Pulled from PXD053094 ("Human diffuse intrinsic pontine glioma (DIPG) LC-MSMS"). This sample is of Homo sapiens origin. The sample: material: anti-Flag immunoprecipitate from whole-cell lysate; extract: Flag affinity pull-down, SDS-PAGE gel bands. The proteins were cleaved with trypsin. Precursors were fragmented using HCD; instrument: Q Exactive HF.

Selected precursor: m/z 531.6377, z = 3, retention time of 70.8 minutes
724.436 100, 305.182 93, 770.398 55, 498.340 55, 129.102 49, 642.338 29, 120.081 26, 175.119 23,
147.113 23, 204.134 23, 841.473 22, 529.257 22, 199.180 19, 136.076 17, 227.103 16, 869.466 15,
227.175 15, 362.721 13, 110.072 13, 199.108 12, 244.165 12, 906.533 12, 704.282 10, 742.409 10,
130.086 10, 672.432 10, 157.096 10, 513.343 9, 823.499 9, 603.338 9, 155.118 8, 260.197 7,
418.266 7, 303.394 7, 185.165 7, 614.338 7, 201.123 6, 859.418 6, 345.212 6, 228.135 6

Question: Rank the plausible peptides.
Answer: {"RPC(pam)TIQVPEPILR": 0.99}

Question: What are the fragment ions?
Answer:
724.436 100 y6, 305.182 93 ?, 770.398 55 b6, 498.340 55 y4, 129.102 49 ?, 642.338 29 b5, 120.081 26 ?, 175.119 23 y1,
147.113 23 ?, 204.134 23 ?, 841.473 22 a7, 529.257 22 b4, 199.180 19 ?, 136.076 17 ?, 227.103 16 ?, 869.466 15 b7,
227.175 15 ?, 362.721 13 y6^2, 110.072 13 ?, 199.108 12 ?, 244.165 12 ?, 906.533 12 ?, 704.282 10 ?, 742.409 10 ?,
130.086 10 ?, 672.432 10 ?, 157.096 10 ?, 513.343 9 ?, 823.499 9 y7, 603.338 9 ?, 155.118 8 ?, 260.197 7 ?,
418.266 7 ?, 303.394 7 ?, 185.165 7 ?, 614.338 7 ?, 201.123 6 ?, 859.418 6 ?, 345.212 6 ?, 228.135 6 ?

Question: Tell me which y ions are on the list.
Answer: y1, y4, y6 and y7.